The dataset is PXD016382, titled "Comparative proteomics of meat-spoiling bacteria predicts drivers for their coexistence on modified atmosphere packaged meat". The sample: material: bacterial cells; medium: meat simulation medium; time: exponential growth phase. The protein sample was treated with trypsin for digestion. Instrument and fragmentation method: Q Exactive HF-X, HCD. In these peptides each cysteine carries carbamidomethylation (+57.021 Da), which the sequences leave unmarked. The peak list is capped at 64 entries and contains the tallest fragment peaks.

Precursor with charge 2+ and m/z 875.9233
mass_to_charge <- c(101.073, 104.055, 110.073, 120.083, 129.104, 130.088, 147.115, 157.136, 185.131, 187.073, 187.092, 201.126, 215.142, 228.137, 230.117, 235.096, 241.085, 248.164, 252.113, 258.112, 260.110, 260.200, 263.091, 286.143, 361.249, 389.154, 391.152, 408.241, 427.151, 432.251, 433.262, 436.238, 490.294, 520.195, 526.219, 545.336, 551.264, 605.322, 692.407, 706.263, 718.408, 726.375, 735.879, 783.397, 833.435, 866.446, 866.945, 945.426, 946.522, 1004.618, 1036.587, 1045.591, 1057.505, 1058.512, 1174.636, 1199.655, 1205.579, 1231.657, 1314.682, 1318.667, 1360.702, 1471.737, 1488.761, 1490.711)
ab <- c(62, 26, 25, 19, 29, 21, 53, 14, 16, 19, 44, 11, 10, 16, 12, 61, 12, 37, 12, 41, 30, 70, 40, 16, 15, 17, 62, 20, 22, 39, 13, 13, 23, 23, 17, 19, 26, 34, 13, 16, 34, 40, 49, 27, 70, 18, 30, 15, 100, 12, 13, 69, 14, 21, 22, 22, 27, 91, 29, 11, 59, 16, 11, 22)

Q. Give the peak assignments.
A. y8 at 946.522; y11 at 1231.657; y7 at 833.435; y9 at 1045.591; imm(Q) at 101.073; b3 at 391.152; a2 at 235.096; y12 at 1360.702; y1 at 147.115; y13-H2O^2 at 735.879; int QE at 258.112; b2 at 263.091; y2 at 248.164; y5 at 605.322; y6 at 718.408; int MQ at 260.110; y1-H2O at 129.104; imm(M) at 104.055; y4 at 490.294; b4 at 520.195; y10 at 1174.636; y1-NH3 at 130.088; int EG at 187.073; int MQE at 389.154; y13-NH3 at 1471.737; int GEV at 286.143; b6 at 706.263; y3 at 361.249; int QE-CO at 230.117; y13 at 1488.761; int IT at 215.142

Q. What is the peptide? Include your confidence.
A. MMQEGEVLDIDEITK (fairly confident, 90%)
Apparently also in the isolation window: ALNHDYTELFIGDIK (2+, m/z 874.96): b2 at 185.131; y2 at 260.200; y4 at 432.251; b4 at 436.238; y5 at 545.336; b5 at 551.264; y6 at 692.407; b9 at 1057.505